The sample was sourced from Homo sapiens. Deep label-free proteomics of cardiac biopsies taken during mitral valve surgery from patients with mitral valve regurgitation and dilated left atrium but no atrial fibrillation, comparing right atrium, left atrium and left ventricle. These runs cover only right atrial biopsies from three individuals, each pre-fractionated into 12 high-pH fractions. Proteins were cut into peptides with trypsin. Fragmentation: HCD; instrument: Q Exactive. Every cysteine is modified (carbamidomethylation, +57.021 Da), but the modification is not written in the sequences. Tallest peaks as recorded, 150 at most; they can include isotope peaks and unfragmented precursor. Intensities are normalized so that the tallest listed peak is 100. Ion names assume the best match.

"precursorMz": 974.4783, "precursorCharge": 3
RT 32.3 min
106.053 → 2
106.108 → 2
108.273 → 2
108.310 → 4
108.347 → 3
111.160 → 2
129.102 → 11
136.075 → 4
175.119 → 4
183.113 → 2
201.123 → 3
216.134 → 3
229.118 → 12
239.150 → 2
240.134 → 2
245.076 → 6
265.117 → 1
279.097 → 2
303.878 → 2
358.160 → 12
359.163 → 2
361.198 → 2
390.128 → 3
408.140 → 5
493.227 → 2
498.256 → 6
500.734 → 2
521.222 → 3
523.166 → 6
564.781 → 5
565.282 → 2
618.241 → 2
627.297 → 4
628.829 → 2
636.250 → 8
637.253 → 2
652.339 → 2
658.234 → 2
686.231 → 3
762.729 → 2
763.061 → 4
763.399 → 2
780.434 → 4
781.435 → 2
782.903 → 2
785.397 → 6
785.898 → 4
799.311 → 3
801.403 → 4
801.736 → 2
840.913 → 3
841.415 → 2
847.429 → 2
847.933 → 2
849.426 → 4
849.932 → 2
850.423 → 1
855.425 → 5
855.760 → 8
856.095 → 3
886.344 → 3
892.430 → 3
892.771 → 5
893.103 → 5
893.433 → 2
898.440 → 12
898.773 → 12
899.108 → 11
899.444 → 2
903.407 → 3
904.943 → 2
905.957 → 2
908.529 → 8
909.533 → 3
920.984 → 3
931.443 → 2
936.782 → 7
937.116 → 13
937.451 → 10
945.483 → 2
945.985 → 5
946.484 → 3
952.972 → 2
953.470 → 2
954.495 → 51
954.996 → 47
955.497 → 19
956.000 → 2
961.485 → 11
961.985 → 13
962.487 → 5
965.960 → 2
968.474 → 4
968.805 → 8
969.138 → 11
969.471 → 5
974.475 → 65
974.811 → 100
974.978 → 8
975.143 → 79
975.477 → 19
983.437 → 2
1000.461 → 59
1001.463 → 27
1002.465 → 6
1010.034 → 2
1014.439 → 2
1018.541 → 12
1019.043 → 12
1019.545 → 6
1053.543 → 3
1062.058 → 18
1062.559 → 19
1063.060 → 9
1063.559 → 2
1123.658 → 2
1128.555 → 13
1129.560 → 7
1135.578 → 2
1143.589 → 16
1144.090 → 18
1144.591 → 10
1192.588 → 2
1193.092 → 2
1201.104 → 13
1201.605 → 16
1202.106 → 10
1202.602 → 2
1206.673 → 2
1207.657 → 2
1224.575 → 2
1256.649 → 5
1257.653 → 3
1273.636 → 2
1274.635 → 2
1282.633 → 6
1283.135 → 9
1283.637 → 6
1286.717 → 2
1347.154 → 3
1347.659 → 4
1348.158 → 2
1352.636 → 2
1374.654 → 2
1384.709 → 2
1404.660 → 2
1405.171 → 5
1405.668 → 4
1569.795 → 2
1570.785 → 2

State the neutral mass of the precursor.
The m/z less the proton mass (1.00728), all multiplied by 3, is 2920.413 Da.

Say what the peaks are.
175.12  y(1)
361.20  y(2)
498.26  y(3)
627.30  y(4)
903.41  y(6)
1000.46  y(7)
500.73  y(7)++
1128.56  y(8)
564.78  y(8)++
1256.65  y(9)
628.83  y(9)++
1384.71  y(10)
1569.80  y(12)
785.40  y(12)++
849.43  y(13)++
954.50  y(15)++
1018.54  y(16)++
1062.06  y(17)++
1143.59  y(18)++
1201.10  y(19)++
1282.63  y(20)++
855.43  y(20)+++
1347.15  y(21)++
898.44  y(21)+++
1404.66  y(22)++
936.78  y(22)+++
229.12  b(2)
358.16  b(3)
521.22  b(4)
636.25  b(5)
799.31  b(6)
886.34  b(7)
1014.44  b(8)
1224.58  b(10)
1352.64  b(11)
961.49  b(16)++
983.44  y(7)-NH3
840.91  y(13)-NH3++
945.48  y(15)-H2O++
945.99  y(15)-NH3++
1010.03  y(16)-NH3++
1053.54  y(17)-NH3++
1192.59  y(19)-NH3++
1273.64  y(20)-H2O++
618.24  b(5)-H2O
952.97  b(16)-NH3++
201.12  a(2)
493.23  a(4)
968.47  precursor-H2O+++
968.81  precursor-NH3+++
974.48  precursor+++
216.13  internal SK
245.08  internal DE
279.10  internal YD
390.13  internal DEY-H2O
408.14  internal DEY
523.17  internal DEYD
652.34  internal PIQGQQ
136.08  imm Y
359.16  b(3) iso1
565.28  y(8)++ iso1
637.25  b(5) iso1
785.90  y(12)++ iso1
841.42  y(13)-NH3++ iso1
849.93  y(13)++ iso1
855.76  y(20)+++ iso1
856.10  y(20)+++ iso2
898.77  y(21)+++ iso1
899.11  y(21)+++ iso2
899.44  y(21)+++ iso3
937.12  y(22)+++ iso1
937.45  y(22)+++ iso2
946.48  y(15)-NH3++ iso1
953.47  b(16)-NH3++ iso1
955.00  y(15)++ iso1
955.50  y(15)++ iso2
956.00  y(15)++ iso3
961.99  b(16)++ iso1
962.49  b(16)++ iso2
969.14  precursor-NH3+++ iso1
969.47  precursor-NH3+++ iso2
974.81  precursor+++ iso1
975.14  precursor+++ iso2
975.48  precursor+++ iso3
1001.46  y(7) iso1
1002.47  y(7) iso2
1019.04  y(16)++ iso1
1019.55  y(16)++ iso2
1062.56  y(17)++ iso1
1063.06  y(17)++ iso2
1063.56  y(17)++ iso3
1129.56  y(8) iso1
1144.09  y(18)++ iso1
1144.59  y(18)++ iso2
1193.09  y(19)-NH3++ iso1
1201.61  y(19)++ iso1
1202.11  y(19)++ iso2
1202.60  y(19)++ iso3
1257.65  y(9) iso1
1283.14  y(20)++ iso1
1283.64  y(20)++ iso2
1347.66  y(21)++ iso1
1348.16  y(21)++ iso2
1405.17  y(22)++ iso1
1405.67  y(22)++ iso2

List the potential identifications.
1) IDEYDYSKPIQGQQKKPFEEHWR: 0.99